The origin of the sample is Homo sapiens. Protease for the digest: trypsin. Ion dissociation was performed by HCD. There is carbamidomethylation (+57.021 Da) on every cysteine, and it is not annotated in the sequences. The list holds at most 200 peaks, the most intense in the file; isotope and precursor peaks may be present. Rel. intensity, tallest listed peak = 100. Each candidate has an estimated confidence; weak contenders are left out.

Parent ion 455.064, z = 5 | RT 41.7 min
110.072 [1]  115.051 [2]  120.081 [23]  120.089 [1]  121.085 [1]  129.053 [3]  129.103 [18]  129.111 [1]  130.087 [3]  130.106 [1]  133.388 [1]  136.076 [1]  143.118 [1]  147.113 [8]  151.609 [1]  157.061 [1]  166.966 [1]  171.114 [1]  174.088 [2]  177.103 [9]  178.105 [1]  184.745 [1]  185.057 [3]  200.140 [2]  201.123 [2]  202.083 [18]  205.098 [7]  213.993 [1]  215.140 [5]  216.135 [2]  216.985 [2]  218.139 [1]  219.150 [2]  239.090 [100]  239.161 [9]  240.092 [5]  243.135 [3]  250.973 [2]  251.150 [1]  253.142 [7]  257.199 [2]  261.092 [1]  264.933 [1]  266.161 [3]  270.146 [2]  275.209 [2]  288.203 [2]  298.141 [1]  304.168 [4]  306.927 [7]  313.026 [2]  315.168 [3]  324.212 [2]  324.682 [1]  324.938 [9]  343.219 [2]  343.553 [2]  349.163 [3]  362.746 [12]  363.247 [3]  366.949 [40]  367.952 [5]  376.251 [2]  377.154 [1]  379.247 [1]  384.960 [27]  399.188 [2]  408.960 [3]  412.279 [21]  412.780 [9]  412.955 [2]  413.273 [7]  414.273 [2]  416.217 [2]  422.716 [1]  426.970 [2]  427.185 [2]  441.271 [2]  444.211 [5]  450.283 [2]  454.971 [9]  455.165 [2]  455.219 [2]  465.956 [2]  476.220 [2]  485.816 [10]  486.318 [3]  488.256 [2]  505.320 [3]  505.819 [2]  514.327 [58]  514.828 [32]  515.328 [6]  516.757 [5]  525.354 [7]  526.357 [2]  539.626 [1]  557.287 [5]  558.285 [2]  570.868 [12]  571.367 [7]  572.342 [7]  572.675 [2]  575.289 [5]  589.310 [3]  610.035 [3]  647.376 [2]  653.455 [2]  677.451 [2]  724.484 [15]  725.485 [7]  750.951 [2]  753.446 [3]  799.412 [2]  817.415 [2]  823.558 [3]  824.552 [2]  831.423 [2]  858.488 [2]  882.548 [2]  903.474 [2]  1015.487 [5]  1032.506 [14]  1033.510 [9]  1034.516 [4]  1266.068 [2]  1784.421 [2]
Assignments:
147.113 → y1 +K
275.209 → y2 +K
525.354 → y4 +LH
653.455 → y5 +K
724.484 → y6 +A
362.746 → y6^2
823.558 → y7 +V
412.279 → y7^2
485.816 → y8^2 +F
324.212 → y8^3
514.327 → y9^2 +G
343.219 → y9^3
570.868 → y10^2 +L
572.342 → y15^3
610.035 → y16^3 +I
202.083 → b2 +SN
315.168 → b3 +L
444.211 → b4 +E
903.474 → b8
1032.506 → b9 +E
516.757 → b9^2
129.103 → y1-H2O
130.087 → y1-NH3
257.199 → y2-H2O
185.057 → b2-NH3
298.141 → b3-NH3
427.185 → b4-NH3
1015.487 → b9-NH3
174.088 → a2
416.217 → a4
143.118 → internal LG-CO
171.114 → internal LG
177.103 → internal GF-CO
200.140 → internal AK
201.123 → internal IS
205.098 → internal GF
215.140 → internal LE-CO
216.135 → internal SK
243.135 → internal LE
251.150 → internal LH
261.092 → internal ME
266.161 → internal HK
304.168 → internal GFV
379.247 → internal KLH
450.283 → internal AKLH
476.220 → internal SKME
488.256 → internal KMEV
110.072 → immonium H
120.081 → immonium F
121.085 → immonium F iso1
130.106 → y1-H2O iso1
178.105 → internal GF-CO iso1
343.553 → y9^3 iso1
363.247 → y6^2 iso1
412.780 → y7^2 iso1
486.318 → y8^2 iso1
514.828 → y9^2 iso1
515.328 → y9^2 iso2
526.357 → y4 iso1
571.367 → y10^2 iso1
572.675 → y15^3 iso1
725.485 → y6 iso1
1033.510 → b9 iso1
1034.516 → b9 iso2
Candidates, best first: {"SNLEISKMEVLGFVAKLHKK": "99%"}
Elemental formula: C103H175N27O28S | Bond coverage: 15 of 19 | Protein: Melanoma-associated antigen F1 (MAGEF1, Q9HAY2) | Location: 245-264 | Taxon: Homo sapiens